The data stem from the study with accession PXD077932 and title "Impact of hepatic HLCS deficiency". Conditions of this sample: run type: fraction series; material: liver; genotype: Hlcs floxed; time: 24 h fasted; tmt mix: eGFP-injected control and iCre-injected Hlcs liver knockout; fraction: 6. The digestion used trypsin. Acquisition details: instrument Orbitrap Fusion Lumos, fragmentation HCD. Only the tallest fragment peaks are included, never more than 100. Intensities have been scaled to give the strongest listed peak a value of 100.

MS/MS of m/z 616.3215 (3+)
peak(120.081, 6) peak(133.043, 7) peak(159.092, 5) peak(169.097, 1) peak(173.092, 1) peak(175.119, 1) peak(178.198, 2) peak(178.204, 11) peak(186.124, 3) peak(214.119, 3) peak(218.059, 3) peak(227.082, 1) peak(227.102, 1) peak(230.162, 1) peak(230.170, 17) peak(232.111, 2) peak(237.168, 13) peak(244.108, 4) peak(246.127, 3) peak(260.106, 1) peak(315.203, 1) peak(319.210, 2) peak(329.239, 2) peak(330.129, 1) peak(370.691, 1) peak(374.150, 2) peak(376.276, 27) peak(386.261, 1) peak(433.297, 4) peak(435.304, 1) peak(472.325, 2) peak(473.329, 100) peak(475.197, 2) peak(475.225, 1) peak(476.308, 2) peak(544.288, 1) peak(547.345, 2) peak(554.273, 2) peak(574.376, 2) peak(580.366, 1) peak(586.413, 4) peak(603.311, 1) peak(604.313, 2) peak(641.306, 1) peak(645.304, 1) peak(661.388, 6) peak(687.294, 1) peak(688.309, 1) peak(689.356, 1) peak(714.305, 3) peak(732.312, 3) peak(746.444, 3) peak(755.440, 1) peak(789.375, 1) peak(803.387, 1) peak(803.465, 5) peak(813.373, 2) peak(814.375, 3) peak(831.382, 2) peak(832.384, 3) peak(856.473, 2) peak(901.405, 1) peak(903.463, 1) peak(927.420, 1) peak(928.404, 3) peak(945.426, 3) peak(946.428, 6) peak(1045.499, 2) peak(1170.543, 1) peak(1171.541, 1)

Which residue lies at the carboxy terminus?
Lysine, K.

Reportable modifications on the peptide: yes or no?
Yes. Modification(s): carbamidomethylation on C7, carbamidomethylation on C12 and a TMT 6/10/11-plex tag on K15.

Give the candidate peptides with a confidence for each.
WGLGGTC(cam)VNVGC(cam)IPK(tmt) (confidence 0.99)

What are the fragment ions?
133.043 (immonium C(cam)), 159.092 (immonium W), 186.124 (int. VN-CO), 214.119 (int. VN), 218.059 (int. GC(cam)), 230.170 (cleaved tag), 232.111 (int. C(cam)V-CO), 237.168 (y2++), 244.108 (b2), 260.106 (int. C(cam)V), 374.150 (int. C(cam)VN), 376.276 (y1), 473.329 (y2), 475.197 (int. TC(cam)VN), 554.273 (b6-H2O), 586.413 (y3), 714.305 (b7-H2O), 732.312 (b7), 746.444 (y4), 803.387 (a8), 803.465 (y5), 813.373 (b8-H2O), 831.382 (b8), 927.420 (b9-H2O), 928.404 (b9-NH3), 945.426 (b9)

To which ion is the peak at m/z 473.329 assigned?
At m/z 473.329: y2, corresponding to the last 2 residues (PK), charge 1+.